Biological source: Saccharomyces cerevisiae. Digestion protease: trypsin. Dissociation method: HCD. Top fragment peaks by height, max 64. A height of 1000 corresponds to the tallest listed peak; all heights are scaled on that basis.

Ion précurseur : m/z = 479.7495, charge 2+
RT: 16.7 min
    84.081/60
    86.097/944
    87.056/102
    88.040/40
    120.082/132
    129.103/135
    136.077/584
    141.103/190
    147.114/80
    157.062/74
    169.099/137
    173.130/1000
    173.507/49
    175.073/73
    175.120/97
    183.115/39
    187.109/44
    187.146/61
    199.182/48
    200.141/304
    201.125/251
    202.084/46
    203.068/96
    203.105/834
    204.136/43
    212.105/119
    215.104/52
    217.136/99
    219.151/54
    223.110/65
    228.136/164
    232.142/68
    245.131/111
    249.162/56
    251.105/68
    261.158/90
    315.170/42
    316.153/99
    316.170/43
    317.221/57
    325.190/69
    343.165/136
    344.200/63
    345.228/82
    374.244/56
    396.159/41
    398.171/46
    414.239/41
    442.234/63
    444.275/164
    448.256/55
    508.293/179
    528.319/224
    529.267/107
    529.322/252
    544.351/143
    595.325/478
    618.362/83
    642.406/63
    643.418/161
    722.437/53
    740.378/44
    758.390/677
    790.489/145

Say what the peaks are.
Imm-L/I	86.097
a(1)	87.056
y(1)-H2O	88.040
a(2)	200.141
y(2)	203.105
b(2)	228.136
a(3)	315.170
int(NLP)	325.190
b(3)	343.165
a(4)	414.239
b(4)	442.234
b(5)	529.267

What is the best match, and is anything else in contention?
NIDVSNLPS (prob. 0.98)

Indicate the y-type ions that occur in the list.
y2.